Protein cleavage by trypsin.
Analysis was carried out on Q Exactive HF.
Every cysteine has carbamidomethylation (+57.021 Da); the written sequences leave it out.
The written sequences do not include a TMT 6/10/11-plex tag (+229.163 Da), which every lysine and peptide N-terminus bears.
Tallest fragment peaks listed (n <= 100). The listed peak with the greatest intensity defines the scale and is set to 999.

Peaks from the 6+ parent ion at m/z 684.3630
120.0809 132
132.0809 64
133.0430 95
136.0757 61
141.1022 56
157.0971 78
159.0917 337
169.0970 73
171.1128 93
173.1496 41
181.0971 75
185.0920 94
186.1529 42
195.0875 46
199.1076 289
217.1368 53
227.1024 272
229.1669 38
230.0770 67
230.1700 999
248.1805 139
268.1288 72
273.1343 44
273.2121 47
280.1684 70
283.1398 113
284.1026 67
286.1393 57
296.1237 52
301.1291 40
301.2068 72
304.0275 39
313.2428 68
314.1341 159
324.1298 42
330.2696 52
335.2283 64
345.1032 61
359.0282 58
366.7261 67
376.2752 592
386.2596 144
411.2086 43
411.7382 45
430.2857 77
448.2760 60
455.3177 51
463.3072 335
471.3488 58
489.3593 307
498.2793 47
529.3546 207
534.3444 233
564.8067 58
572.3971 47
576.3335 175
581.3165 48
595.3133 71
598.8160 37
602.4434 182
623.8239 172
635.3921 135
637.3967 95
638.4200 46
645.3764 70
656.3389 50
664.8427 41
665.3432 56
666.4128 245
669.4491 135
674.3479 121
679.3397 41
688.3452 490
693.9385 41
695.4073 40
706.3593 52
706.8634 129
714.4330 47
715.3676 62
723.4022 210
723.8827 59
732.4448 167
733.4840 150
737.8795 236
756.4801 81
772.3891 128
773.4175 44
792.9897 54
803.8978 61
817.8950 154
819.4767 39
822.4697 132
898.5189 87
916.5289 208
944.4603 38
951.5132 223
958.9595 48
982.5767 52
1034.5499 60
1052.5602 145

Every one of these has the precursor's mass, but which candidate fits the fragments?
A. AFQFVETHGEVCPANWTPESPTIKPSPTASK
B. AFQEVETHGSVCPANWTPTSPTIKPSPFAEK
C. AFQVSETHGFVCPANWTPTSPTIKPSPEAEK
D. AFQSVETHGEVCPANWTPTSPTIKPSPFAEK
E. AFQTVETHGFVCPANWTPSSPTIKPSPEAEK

Option: A; peptide: AFQFVETHGEVCPANWTPESPTIKPSPTASK.

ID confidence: 99%
Peaks accounted for:
120.0809,immonium F
133.0430,immonium C(cam)
141.1022,int. PA-CO
157.0971,int. SP-CO
159.0917,immonium W
169.0970,int. PA
171.1128,int. TP-CO
181.0971,int. TP-H2O
185.0920,int. SP
195.0875,int. HG
199.1076,int. TP
227.1024,int. PE
230.1700,intact tag
268.1288,int. GEV-H2O
273.1343,int. NW-CO
273.2121,a1
283.1398,int. PAN
286.1393,int. GEV
296.1237,int. PES-H2O
301.1291,int. NW
301.2068,b1
314.1341,int. PES
324.1298,int. HGE
366.7261,y5(2+)
376.2752,y1
448.2760,b2
455.3177,int. KP
463.3072,y2
471.3488,int. IK
534.3444,y3
572.3971,int. TIK
576.3335,b3
595.3133,b8(2+)
623.8239,b9(2+)
635.3921,y4
637.3967,y8(2+)
669.4491,int. PTIK
679.3397,b10-H2O(2+)
688.3452,b10(2+)
693.9385,y9(2+)
695.4073,a4
714.4330,y5-H2O
723.4022,b4
732.4448,y5
737.8795,b11(2+)
792.9897,y11(2+)
817.8950,b12(2+)
819.4767,y6
822.4697,b5
898.5189,y7-H2O
916.5289,y7
951.5132,b6
958.9595,b15(2+)
1034.5499,b7-H2O
1052.5602,b7